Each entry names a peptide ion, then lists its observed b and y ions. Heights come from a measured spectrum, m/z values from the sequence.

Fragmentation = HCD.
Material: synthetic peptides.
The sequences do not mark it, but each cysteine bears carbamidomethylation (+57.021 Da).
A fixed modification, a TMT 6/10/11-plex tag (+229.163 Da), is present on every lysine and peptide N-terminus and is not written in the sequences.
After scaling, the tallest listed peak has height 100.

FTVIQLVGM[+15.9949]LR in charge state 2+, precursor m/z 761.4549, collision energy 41
<peaks>
175.1190; 56 "y1"
288.2030; 25 "y2"
377.2386; 53 "b1"
478.2863; 63 "b2"
577.3547; 86 "b3"
690.4388; 66 "b4"
818.4974; 100 "b5"
832.4709; 2 "y7"
931.5814; 44 "b6"
1030.6498; 12 "b7"
1087.6713; 12 "b8"
1145.6711; 2 "y10"
</peaks>

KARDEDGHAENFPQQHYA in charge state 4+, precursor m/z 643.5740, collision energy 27
<peaks>
253.1183; 15 "y2"
372.1772; 18 "y6++"
390.1772; 14 "y3"
391.8925; 7 "b6+++"
445.7114; 9 "y7++"
456.5859; 40 "b8+++"
480.2650; 36 "b9+++"
523.2792; 48 "b10+++"
561.2935; 100 "b11+++"
587.3350; 69 "b6++"
610.3163; 92 "b12+++"
615.8458; 9 "b7++"
642.6672; 10 "b13+++"
684.3752; 33 "b8++"
685.3534; 38 "b14+++"
699.8129; 17 "y12++"
719.8938; 9 "b9++"
728.0396; 38 "b15+++"
743.3471; 80 "y6"
773.7259; 28 "b16+++"
784.4151; 13 "b10++"
841.4365; 17 "b11++"
890.4155; 9 "y7"
914.9708; 11 "b12++"
1004.4584; 12 "y8"
</peaks>

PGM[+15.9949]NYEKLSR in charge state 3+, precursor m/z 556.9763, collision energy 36
<peaks>
175.1190; 100 "y1"
262.1510; 12 "y2"
366.7501; 50 "y4++"
375.2350; 6 "y3"
384.2444; 19 "b2"
431.2714; 6 "y5++"
512.8030; 12 "y6++"
531.2798; 12 "b3"
569.8245; 31 "y7++"
645.3228; 19 "b4"
647.8469; 25 "b7++"
704.3890; 12 "b8++"
732.4929; 12 "y4"
747.9050; 31 "b9++"
937.4287; 6 "b6"
1294.6865; 6 "b7"
</peaks>

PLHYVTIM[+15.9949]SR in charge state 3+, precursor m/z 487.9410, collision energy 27
<peaks>
175.1190; 4 "y1"
262.1510; 2 "y2"
289.1866; 100 "b3++"
312.1627; 2 "y5++"
361.6969; 2 "y6++"
370.7183; 89 "b4++"
409.1864; 6 "y3"
420.2525; 33 "b5++"
440.3070; 47 "b2"
443.2286; 3 "y7++"
470.7763; 11 "b6++"
511.7580; 4 "y8++"
522.2704; 12 "y4"
527.3184; 2 "b7++"
577.3660; 64 "b3"
600.8361; 1 "b8++"
623.3181; 65 "y5"
644.3521; 1 "b9++"
722.3865; 37 "y6"
740.4293; 6 "b4"
839.4977; 1 "b5"
885.4499; 14 "y7"
</peaks>

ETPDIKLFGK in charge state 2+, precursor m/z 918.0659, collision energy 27
<peaks>
359.2128; 46 "b1"
376.2757; 13 "y1"
433.2972; 29 "y2"
460.2605; 68 "b2"
525.8574; 5 "y5++"
571.8447; 6 "b6++"
580.3656; 28 "y3"
582.3995; 100 "y6++"
628.3867; 10 "b7++"
672.3402; 89 "b4"
688.4393; 59 "y8++"
693.4497; 20 "y4"
701.9210; 22 "b8++"
730.4317; 9 "b9++"
738.9631; 80 "y9++"
785.4243; 14 "b5"
1050.7075; 19 "y5"
1142.6821; 14 "b6"
1163.7916; 48 "y6"
1255.7662; 10 "b7"
1375.8713; 37 "y8"
1402.8346; 7 "b8"
1476.9191; 15 "y9"
</peaks>

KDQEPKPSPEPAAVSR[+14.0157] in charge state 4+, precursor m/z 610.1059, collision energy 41
<peaks>
189.1346; 42 "y1"
276.1666; 8 "y2"
294.2177; 5 "b1++"
307.6847; 10 "y6++"
351.7312; 100 "b2++"
375.2350; 5 "y3"
415.7604; 14 "b3++"
420.7323; 2 "y8++"
446.2722; 16 "y4"
471.9605; 15 "b6+++"
480.2817; 33 "b4++"
504.3114; 4 "b7+++"
517.3093; 17 "y5"
528.8081; 9 "b5++"
533.3221; 16 "b8+++"
579.3229; 3 "y14+++"
587.4281; 6 "b1"
608.6872; 17 "b10+++"
614.3621; 86 "y6"
641.0381; 5 "b11+++"
664.7172; 8 "b12+++"
688.3962; 5 "b13+++"
702.4550; 14 "b2"
707.4371; 9 "b6++"
721.4190; 5 "b14+++"
739.9301; 13 "y12++"
743.4046; 5 "y7"
799.4795; 3 "b8++"
830.5136; 3 "b3"
840.4574; 26 "y8"
927.4894; 7 "y9"
959.5562; 11 "b4"
1024.5422; 30 "y10"
</peaks>

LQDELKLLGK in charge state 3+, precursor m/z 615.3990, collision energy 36
<peaks>
343.2543; 40 "b1"
376.2757; 15 "y1"
433.2972; 63 "y2"
471.3128; 17 "b2"
508.8653; 20 "y5++"
546.3813; 47 "y3"
565.4073; 42 "y6++"
586.3398; 80 "b3"
593.3658; 59 "b6++"
629.9286; 100 "y7++"
649.9078; 49 "b7++"
659.4653; 38 "y4"
687.4421; 21 "y8++"
706.4499; 33 "b8++"
715.3824; 26 "b4"
734.9606; 8 "b9++"
751.4713; 47 "y9++"
828.4664; 11 "b5"
1129.8073; 1 "y6"
1185.7244; 2 "b6"
1298.8083; 1 "b7"
</peaks>

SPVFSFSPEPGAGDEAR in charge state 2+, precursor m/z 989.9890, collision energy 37
<peaks>
175.1190; 32 "y1"
246.1561; 40 "y2"
317.2022; 85 "b1"
375.1987; 59 "y3"
386.6828; 1 "y8++"
414.2550; 4 "b2"
490.2256; 3 "y4"
513.3234; 38 "b3"
547.2471; 7 "y5"
618.2842; 5 "y6"
660.3918; 30 "b4"
675.3057; 4 "y7"
747.4238; 26 "b5"
772.3584; 100 "y8"
894.4922; 17 "b6"
901.4010; 4 "y9"
981.5243; 25 "b7"
998.4537; 37 "y10"
1085.4858; 22 "y11"
1207.6196; 14 "b9"
1232.5542; 13 "y12"
1319.5862; 21 "y13"
1361.6938; 1 "b11"
1466.6547; 17 "y14"
1565.7230; 3 "y15"
1604.7794; 1 "b14"
1662.7759; 22 "y16"
1804.8591; 2 "b16"
</peaks>

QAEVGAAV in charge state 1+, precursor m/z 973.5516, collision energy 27
<peaks>
317.1819; 1 "y4"
358.2288; 38 "b1"
416.2504; 2 "y5"
429.2659; 30 "b2"
558.3085; 88 "b3"
616.3301; 2 "y7"
657.3769; 100 "b4"
714.3984; 42 "b5"
785.4355; 89 "b6"
856.4726; 84 "b7"
</peaks>

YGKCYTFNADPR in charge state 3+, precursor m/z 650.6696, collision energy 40
<peaks>
175.1190; 34 "y1"
272.1717; 100 "y2"
393.2336; 3 "b1"
404.2601; 2 "b3++"
450.2550; 1 "b2"
484.2754; 3 "b4++"
565.8071; 4 "b5++"
616.3309; 7 "b6++"
689.8651; 3 "b7++"
746.8866; 8 "b8++"
782.4052; 2 "b9++"
839.9186; 7 "b10++"
</peaks>

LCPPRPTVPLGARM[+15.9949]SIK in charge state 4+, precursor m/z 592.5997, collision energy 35
<peaks>
343.2543; 22 "b1"
362.2173; 3 "y4++"
376.2757; 63 "y1"
406.5794; 3 "y9+++"
427.2494; 100 "b5++"
489.3598; 47 "y2"
503.2849; 77 "b2"
504.2971; 19 "y7++"
505.6357; 1 "y12+++"
526.2996; 11 "b7++"
548.9905; 48 "b13+++"
560.8391; 3 "y8++"
575.8339; 59 "b8++"
598.0023; 4 "b14+++"
600.3377; 8 "b3"
609.3655; 37 "y9++"
622.3713; 4 "y15+++"
624.3602; 5 "b9++"
627.0130; 3 "b15+++"
658.8997; 7 "y10++"
664.7076; 3 "b16+++"
675.7148; 5 "y16+++"
680.9023; 36 "b10++"
709.4236; 44 "y11++"
723.4272; 14 "y4"
744.9315; 29 "b12++"
757.9500; 51 "y12++"
822.9821; 4 "b13++"
1150.6604; 3 "b8"
</peaks>

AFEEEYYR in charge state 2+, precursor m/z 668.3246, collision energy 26
<peaks>
175.1190; 59 "y1"
301.2073; 32 "b1"
338.1823; 6 "y2"
448.2757; 11 "b2"
501.2456; 60 "y3"
577.3184; 29 "b3"
630.2882; 41 "y4"
706.3609; 49 "b4"
759.3308; 27 "y5"
835.4035; 100 "b5"
888.3734; 12 "y6"
998.4669; 67 "b6"
1035.4418; 35 "y7"
1161.5302; 47 "b7"
</peaks>

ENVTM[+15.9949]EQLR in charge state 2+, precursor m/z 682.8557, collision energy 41
<peaks>
175.1190; 100 "y1"
288.2030; 11 "y2"
359.2128; 54 "b1"
416.2616; 39 "y3"
473.2557; 64 "b2"
545.3042; 20 "y4"
572.3242; 64 "b3"
673.3718; 56 "b4"
820.4072; 6 "b5"
949.4498; 4 "b6"
1077.5084; 1 "b7"
</peaks>